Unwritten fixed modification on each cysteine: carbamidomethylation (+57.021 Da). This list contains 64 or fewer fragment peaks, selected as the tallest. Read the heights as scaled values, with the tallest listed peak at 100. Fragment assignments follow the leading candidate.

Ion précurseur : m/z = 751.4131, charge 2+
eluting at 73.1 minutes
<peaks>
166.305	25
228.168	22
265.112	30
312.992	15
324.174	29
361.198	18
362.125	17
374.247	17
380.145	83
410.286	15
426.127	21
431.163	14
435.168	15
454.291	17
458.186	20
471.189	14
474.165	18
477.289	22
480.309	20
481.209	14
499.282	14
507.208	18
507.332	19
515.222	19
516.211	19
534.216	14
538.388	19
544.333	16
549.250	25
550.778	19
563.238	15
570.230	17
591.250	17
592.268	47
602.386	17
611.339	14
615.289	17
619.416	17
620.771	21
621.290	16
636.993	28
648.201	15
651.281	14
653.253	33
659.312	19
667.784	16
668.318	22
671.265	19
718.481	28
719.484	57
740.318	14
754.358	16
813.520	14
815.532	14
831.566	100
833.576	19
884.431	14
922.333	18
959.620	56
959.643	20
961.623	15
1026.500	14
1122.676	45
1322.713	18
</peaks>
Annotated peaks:
228.17	y2-18
380.15	b3
480.31	y8^2
602.39	y5-17
619.42	y5
653.25	b5-18
671.27	b5
718.48	y6
831.57	y7
959.62	y8
1122.68	y9
Best hit: DTYYQLVLFLVK, probability 90%
Monoisotopic mass: 1500.8228 Da | Precursor mass error: -7.4 ppm | Explained intensity: 30% | Bonds covered: 5 of 11 | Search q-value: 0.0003 | Organism: Homo sapiens | Order taken from the database: D1-Y3, L8-K12

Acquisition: The sample derives from Homo sapiens. Experimental condition: strain: FreeStyle 293-F; material: cells; treatment: vehicle (DMSO); time: 10 min. Proteolysis was carried out with trypsin.